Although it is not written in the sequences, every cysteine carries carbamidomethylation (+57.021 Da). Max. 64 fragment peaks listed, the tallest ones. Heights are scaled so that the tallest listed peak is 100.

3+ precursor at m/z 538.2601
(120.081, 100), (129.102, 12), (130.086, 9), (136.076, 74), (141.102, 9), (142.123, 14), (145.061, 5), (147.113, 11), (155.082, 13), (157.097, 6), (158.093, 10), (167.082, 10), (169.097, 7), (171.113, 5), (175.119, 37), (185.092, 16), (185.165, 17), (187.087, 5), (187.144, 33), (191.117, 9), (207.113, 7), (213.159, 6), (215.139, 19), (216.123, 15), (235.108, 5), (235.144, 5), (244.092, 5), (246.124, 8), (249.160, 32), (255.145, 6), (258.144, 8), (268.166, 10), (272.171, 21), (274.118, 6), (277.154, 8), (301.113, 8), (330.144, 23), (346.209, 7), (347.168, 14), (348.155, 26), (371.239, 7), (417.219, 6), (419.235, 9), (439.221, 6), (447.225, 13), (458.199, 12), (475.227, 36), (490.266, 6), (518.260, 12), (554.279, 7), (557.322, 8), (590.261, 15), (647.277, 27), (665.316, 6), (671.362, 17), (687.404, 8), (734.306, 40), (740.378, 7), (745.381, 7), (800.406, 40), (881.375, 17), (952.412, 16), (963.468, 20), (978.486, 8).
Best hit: ITPSYVAFSGDQGDR
Match confidence: 99%
Calculated mass: 1611.7529 Da
Cleavages seen: 8 of 14
Protein's organism: Caenorhabditis elegans
Precursor neutral mass: 1611.758 Da
Fragment annotation: imm F 120.081 | imm Y 136.076 | int(SG) 145.061 | int(PS-CO) 157.097 | y1-NH3 158.093 | int(PS-H2O) 167.082 | int(VA) 171.113 | y1 175.119 | int(PS) 185.092 | a2 187.144 | int(FS-CO) 207.113 | b2 215.139 | int(FS) 235.108 | int(DQ) 244.092 | int(GDQ) 301.113 | y3-NH3 330.144 | y3 347.168 | int(PSY) 348.155 | int(PSYV) 447.225 | y4-NH3 458.199 | y4 475.227 | int(PSYVA) 518.260 | y6 647.277 | y7 734.306 | y8 881.375 | y9 952.412

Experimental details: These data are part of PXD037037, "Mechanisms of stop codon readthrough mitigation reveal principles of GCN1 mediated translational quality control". Species listed for the study: Caenorhabditis elegans and Homo sapiens. Cleavage enzyme: trypsin. The instrument in this experiment was Q Exactive HF; ions were fragmented by HCD.